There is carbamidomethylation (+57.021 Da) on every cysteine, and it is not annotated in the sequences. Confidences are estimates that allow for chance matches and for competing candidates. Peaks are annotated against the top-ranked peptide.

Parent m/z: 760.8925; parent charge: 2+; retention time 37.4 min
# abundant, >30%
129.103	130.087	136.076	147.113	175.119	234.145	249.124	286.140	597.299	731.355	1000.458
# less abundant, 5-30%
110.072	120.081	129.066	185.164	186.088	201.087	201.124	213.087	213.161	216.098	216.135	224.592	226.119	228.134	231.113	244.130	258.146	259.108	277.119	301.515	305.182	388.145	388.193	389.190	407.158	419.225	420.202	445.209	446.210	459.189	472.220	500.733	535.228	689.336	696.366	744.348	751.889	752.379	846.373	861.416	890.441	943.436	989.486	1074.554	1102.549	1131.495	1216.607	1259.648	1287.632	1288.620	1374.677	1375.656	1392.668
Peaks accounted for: 147.113 y1, 234.145 y2, 305.182 y3, 419.225 y4, 696.366 y12²⁺, 277.119 b2, 861.416 b7, 989.486 b8, 1102.549 b9, 1216.607 b10, 1287.632 b11, 1374.677 b12, 129.103 y1-H2O, 130.087 y1-NH3, 216.135 y2-H2O, 259.108 b2-H2O, 388.145 b3-H2O, 459.189 b4-H2O, 249.124 a2, 1074.554 a9, 1259.648 a11, 751.889 precursor-H2O²⁺, 752.379 precursor-NH3²⁺, 120.081 F immonium
Match: EFEALRDQLNASK - 99%
Modified residues: none | Chemical formula: C65H105N19O23 | Calculated mass: 1519.7631 Da | Precursor mass error: +4.8 ppm | Matched intensity: 44% | Neutral mass: 1519.770 Da | Order not shown by the fragments: E3-D7

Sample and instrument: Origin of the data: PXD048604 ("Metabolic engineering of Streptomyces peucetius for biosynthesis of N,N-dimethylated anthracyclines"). Species: Streptomyces peucetius subsp. caesius. The proteins underwent trypsin digestion. Spectra were recorded on Q Exactive HF using HCD fragmentation.